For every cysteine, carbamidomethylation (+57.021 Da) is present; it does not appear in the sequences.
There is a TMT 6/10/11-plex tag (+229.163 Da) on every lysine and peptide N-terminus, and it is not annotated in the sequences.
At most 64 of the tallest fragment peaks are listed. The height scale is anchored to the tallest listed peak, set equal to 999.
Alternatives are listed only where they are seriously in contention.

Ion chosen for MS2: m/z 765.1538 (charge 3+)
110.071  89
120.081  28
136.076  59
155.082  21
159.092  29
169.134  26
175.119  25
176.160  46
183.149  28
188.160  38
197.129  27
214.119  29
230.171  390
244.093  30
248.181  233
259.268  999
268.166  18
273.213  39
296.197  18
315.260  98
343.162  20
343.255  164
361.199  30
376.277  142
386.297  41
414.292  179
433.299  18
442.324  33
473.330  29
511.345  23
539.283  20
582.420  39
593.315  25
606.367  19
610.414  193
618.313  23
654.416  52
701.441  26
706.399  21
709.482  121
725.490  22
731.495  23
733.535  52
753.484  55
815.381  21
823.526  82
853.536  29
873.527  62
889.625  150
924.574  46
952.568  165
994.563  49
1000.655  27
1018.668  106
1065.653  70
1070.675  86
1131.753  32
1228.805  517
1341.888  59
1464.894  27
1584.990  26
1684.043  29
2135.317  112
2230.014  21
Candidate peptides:
  LAPVVNELPIEGVKK, confident
Modifications: only the fixed ones | Elemental formula: C98[13C]12H188N21[15N]3O27 | Precursor error: +0.3 ppm | Matched intensity: 55% | Protein: Iron-sulfur cluster assembly protein SufD (sufD, O32165) | Termini: one end was not made by the enzyme | Order taken from the database: G12-V13
Peak annotations: y1+ 376.277, y2+ 733.535, y4+ 889.625, y5+ 1018.668, y6+ 1131.753, y7+ 1228.805, y8+ 1341.888, y10+ 1584.990, y11+ 1684.043, b1+ 343.255, b2+ 414.292, b3+ 511.345, b4+ 610.414, b5+ 709.482, b6+ 823.526, b7+ 952.568, b8+ 1065.653, y5-H2O+ 1000.655, a1+ 315.260, a2+ 386.297, a4+ 582.420, a7+ 924.574, internal PV-CO 169.134, internal PV 197.129, internal VN 214.119, internal NE 244.093, internal APV 268.166, internal PVV 296.197, internal VNE 343.162, internal PVVNE 539.283, internal PIEGVK 853.536, whole tag 230.171

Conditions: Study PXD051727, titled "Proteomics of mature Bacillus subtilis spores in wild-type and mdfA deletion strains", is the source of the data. Species: Bacillus subtilis PY79. Sample details: strain: PY79; material: mature spores; extract: high pH reversed-phase peptide fraction; fraction: 6. The protease here was trypsin. Instrument used: Orbitrap Fusion.